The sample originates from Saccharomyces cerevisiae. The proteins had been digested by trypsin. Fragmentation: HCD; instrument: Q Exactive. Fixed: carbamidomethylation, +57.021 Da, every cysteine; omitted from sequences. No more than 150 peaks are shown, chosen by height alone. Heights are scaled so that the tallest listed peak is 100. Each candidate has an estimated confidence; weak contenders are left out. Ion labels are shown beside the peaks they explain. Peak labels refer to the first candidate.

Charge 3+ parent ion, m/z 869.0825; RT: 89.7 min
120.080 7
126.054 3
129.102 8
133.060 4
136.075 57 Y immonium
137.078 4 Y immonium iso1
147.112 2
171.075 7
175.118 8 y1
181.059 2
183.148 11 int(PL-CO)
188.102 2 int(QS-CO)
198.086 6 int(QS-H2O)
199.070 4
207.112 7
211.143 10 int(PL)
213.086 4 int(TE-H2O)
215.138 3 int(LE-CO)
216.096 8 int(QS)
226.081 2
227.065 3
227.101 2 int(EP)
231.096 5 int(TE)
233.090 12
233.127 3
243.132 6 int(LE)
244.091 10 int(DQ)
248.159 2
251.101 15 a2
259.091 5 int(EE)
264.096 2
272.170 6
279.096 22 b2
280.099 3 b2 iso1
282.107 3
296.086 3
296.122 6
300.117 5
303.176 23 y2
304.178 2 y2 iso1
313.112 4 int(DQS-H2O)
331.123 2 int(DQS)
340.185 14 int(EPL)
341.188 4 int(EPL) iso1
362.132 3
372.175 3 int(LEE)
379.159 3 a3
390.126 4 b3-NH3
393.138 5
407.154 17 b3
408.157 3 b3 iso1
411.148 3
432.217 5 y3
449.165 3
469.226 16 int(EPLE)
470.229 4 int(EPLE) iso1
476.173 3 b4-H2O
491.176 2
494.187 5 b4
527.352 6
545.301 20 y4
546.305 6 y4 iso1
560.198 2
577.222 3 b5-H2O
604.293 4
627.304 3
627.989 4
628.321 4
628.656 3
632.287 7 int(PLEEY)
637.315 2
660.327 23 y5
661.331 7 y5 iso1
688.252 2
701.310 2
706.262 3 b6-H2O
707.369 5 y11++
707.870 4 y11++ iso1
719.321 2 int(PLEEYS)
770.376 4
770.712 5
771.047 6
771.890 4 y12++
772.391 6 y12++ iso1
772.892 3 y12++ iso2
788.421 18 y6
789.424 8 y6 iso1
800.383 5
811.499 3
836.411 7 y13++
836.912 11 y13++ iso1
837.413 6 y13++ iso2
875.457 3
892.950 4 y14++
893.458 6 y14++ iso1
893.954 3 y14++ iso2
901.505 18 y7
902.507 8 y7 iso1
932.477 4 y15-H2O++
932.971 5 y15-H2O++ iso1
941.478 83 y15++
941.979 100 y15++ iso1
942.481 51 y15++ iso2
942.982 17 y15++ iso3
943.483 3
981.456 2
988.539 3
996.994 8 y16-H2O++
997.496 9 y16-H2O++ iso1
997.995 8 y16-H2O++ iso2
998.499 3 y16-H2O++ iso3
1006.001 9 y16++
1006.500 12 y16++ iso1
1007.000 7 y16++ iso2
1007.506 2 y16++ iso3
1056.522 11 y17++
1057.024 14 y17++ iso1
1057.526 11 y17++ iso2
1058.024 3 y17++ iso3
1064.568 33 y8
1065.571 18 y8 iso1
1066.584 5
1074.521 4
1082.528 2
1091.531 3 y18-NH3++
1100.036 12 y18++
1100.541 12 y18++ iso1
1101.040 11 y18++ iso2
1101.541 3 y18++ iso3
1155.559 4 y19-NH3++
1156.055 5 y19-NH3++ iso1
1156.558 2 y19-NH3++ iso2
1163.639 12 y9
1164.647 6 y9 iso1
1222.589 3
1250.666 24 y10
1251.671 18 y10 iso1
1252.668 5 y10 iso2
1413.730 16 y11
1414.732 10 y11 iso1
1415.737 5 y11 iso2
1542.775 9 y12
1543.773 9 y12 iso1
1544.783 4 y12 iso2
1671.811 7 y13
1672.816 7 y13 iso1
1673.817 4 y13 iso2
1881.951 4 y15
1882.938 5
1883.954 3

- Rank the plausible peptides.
  YDQSTEPLEEYSVYLKDLEQR
Assignment confidence: secure
Next best: none